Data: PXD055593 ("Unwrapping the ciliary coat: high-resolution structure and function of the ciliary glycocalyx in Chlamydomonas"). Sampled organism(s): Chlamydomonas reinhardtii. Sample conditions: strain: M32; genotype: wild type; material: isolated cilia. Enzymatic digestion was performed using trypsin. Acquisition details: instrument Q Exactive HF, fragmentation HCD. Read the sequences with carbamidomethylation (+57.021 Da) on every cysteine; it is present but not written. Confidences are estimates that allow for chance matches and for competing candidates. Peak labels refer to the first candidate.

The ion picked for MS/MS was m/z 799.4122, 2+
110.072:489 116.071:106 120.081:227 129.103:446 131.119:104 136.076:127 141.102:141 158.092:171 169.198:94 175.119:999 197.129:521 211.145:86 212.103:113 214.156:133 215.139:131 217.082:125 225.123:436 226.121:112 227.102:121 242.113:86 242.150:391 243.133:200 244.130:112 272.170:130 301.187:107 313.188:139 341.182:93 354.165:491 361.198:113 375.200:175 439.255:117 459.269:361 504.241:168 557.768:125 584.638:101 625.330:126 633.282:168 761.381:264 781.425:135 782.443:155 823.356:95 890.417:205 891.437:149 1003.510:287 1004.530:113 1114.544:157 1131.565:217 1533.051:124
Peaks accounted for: 175.119 is y1, 197.129 is a2, 354.165 is b3, 225.123 is b2, 242.150 is internal-LQ, 1003.510 is y8, 761.381 is y6, 1131.565 is y9, 890.417 is y7, 243.133 is internal-LE, 375.200 is y3, 158.092 is y1-NH3, 504.241 is y4, 633.282 is y5, 1114.544 is y9-NH3, 214.156 is internal-LQ-CO, 215.139 is internal-LE-CO, 557.768 is y9-NH3++
Best hit: [Gln->pyro-Glu]-QLELQLEKEEAER [very high, 99%]
Modifications: cyclisation to pyroglutamate on the N-terminus; Elemental formula: C68H112N18O26; Residues the ladder does not order: Q1-L2, A11-E12